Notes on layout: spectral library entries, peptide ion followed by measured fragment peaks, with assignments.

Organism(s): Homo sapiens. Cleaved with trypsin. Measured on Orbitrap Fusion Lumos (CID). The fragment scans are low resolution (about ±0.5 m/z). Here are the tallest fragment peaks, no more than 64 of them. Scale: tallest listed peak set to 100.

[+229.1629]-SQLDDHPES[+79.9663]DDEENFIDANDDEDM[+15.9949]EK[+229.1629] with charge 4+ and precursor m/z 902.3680
376.25: 22 [y1], 505.29: 14 [y2], 506.35: 6,
620.79: 12 [y8²⁺], 652.27: 13 [y3], 656.22: 9 [y9²⁺],
657.18: 9, 660.39: 4, 674.65: 4,
684.12: 5, 690.18: 39, 704.61: 5,
705.23: 4, 712.56: 6, 713.79: 17 [y10²⁺],
727.61: 8, 760.24: 4, 767.30: 19 [y4],
770.09: 8, 774.83: 8 [b11²⁺], 788.24: 4 [b5],
790.24: 6 [b12-H3PO4²⁺], 814.55: 5, 839.41: 12 [b12²⁺],
843.86: 5 [y12²⁺], 848.93: 5, 853.30: 18,
854.25: 5, 855.23: 7, 865.85: 4,
866.52: 5, 869.85: 6, 886.49: 20,
889.11: 11, 893.37: 11, 911.87: 5 [b14-H3PO4²⁺],
925.40: 6 [b6], 952.51: 5, 961.01: 50 [b14²⁺],
985.51: 12 [b15-H3PO4²⁺], 1011.54: 15 [y6], 1020.39: 4,
1025.52: 6 [b15-H2O²⁺], 1034.57: 82 [b15²⁺], 1042.13: 10 [b16-H3PO4²⁺],
1051.22: 6, 1077.76: 8, 1082.51: 9,
1091.19: 100 [b16²⁺], 1108.60: 4, 1126.44: 11 [y7],
1148.63: 44 [b17²⁺], 1183.73: 14 [b18²⁺], 1184.50: 16,
1240.54: 15 [y8], 1241.63: 16, 1298.59: 8 [b20²⁺],
1356.20: 6 [b21²⁺], 1409.42: 5, 1420.65: 9 [b22²⁺],
1426.56: 9 [y10], 1427.53: 5 [y10 M+1], 1478.26: 5 [b23²⁺],
1573.68: 7
Reliability: 98%

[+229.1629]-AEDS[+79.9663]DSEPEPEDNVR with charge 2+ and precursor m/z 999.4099
301.32: 2, 371.15: 2 [y3-NH3], 388.20: 17 [y3],
430.25: 7 [b2], 448.17: 2, 503.24: 7 [y4],
545.18: 26 [b3], 546.00: 2 [b3 M+1], 555.27: 2,
614.15: 10 [b4-H3PO4 or y5-H2O], 711.21: 5 [y6-H2O], 712.33: 4,
728.22: 2, 729.26: 100 [y6 or b5-H3PO4], 747.20: 7,
798.17: 2, 816.20: 6 [b6-H3PO4], 827.24: 19 [b5],
896.12: 3, 901.22: 6, 914.23: 2 [b6],
917.23: 5, 919.38: 2, 927.38: 10,
932.44: 4, 935.19: 3, 937.35: 4 [y8-H2O],
941.37: 32, 955.33: 52 [y8], 956.33: 5 [y8 M+1],
959.30: 15, 963.33: 2, 981.35: 5,
990.31: 15 [precursor-H2O²⁺], 1025.28: 17 [b7-H2O], 1043.32: 15 [b7],
1066.33: 3 [y9-H2O], 1084.34: 4 [y9], 1143.35: 3,
1153.42: 7 [y10-H2O], 1170.65: 2, 1171.58: 86 [y10],
1189.26: 2, 1251.43: 3 [b9-H2O], 1269.43: 21 [b9],
1286.54: 8 [y11], 1355.65: 17 [y12-H3PO4], 1397.60: 5 [b11-H3PO4],
1435.52: 2 [y12-H2O], 1452.55: 2, 1453.55: 10 [y12],
1470.68: 7 [y13-H3PO4], 1495.49: 4 [b11], 1512.69: 18 [b12-H3PO4],
1599.59: 3 [y14-H3PO4], 1610.53: 10 [b12], 1670.67: 2,
1725.75: 4 [b14-H3PO4], 1727.51: 2, 1742.63: 2,
1743.66: 2, 1744.65: 3, 1745.75: 4,
1823.62: 4 [b14]
Reliability: 95%

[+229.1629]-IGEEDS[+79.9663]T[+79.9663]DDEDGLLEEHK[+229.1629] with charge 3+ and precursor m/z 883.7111
312.93: 1, 376.27: 5 [y1], 377.37: 2,
386.29: 1, 442.85: 3 [y5²⁺], 513.31: 6 [y2],
514.34: 2 [y2 M+1], 518.95: 1, 528.02: 12 [y7²⁺],
529.31: 2, 585.37: 2 [y8²⁺], 624.22: 1,
640.97: 3 [y9-H2O²⁺], 642.48: 5 [y3], 643.55: 2 [y3 M+1],
650.04: 6 [y9²⁺], 658.29: 2, 691.68: 2 [b10-H3PO4²⁺],
698.55: 1, 707.51: 5 [y10²⁺], 719.75: 2,
728.93: 5, 753.31: 2, 756.12: 2,
764.58: 1, 765.23: 3 [y11²⁺], 768.82: 1,
771.29: 6 [y4], 773.25: 5 [b5], 774.26: 1 [b5 M+1],
777.30: 1, 778.08: 3 [b12-H3PO4²⁺], 785.95: 2,
806.54: 3 [y12-H3PO4²⁺], 812.52: 16, 817.80: 3 [b12-H2O²⁺],
818.56: 100 [b12-NH3²⁺], 819.96: 2, 824.38: 4,
825.24: 2, 834.77: 2 [b13-H3PO4²⁺], 839.33: 4,
840.62: 1, 841.27: 2, 857.22: 1,
859.40: 2, 890.05: 1, 917.77: 25,
925.30: 1, 926.26: 1, 938.68: 2,
947.40: 2, 1003.32: 2, 1019.97: 1,
1040.17: 1, 1054.52: 1, 1088.57: 2,
1138.38: 1, 1236.23: 1, 1253.43: 1 [b9-H3PO4],
1351.29: 1, 1497.56: 2 [b11-H3PO4], 1498.49: 1 [b11-H3PO4 M+1],
1595.49: 2
Reliability: 99%